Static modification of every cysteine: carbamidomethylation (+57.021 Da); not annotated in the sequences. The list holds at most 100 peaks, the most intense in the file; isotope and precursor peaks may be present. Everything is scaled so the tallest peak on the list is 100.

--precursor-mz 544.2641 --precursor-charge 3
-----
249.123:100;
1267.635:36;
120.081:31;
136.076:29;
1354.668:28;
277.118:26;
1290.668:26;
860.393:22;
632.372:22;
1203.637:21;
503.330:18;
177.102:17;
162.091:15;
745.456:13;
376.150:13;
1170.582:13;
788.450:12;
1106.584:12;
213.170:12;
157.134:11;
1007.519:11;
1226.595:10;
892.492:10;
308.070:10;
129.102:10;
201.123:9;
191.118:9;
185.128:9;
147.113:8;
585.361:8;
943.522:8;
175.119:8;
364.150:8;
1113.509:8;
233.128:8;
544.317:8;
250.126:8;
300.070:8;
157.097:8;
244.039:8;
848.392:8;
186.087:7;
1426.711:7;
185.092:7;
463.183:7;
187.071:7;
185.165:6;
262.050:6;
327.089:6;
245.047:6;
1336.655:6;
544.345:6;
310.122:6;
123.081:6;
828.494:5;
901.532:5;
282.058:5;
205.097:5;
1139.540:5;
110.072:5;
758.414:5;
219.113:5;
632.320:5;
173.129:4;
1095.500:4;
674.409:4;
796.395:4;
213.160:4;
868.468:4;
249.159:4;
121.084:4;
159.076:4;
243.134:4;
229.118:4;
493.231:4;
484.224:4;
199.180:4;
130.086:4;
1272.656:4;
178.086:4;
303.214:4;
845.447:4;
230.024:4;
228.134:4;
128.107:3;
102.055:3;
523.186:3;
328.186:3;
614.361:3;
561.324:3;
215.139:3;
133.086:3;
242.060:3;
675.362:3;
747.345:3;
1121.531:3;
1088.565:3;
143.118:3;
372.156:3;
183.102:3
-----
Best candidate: [+26.0157]-SYSPYDM[+15.9949]LESIRK 70%
Observed mass: 1629.770 Da
Fragment annotation: 249.123 (a2), 1267.635 (y10), 136.076 (immonium Y), 1354.668 (y11), 277.118 (b2), 1290.668 (y11-CH4SO), 632.372 (y5), 1203.637 (y10-CH4SO), 503.330 (y4), 745.456 (y6), 376.150 (PYD internal), 1170.582 (y9), 1106.584 (y9-CH4SO), 1007.519 (y8), 892.492 (y7), 129.102 (y1-H2O), 147.113 (y1), 943.522 (y8-CH4SO), 364.150 (b3), 250.126 (a2 iso1), 463.183 (SPYD internal), 1336.655 (y11-H2O), 828.494 (y7-CH4SO), 130.086 (y1-NH3), 303.214 (y2), 102.055 (immonium E), 523.186 (PYDM[+15.9949] internal), 614.361 (y5-H2O)

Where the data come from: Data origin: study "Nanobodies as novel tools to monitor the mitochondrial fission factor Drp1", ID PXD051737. Sample: Homo sapiens. Enzyme: trypsin. Spectra were acquired on Q Exactive HF. The software merged each recognised isotope cluster into one peak at charge 1.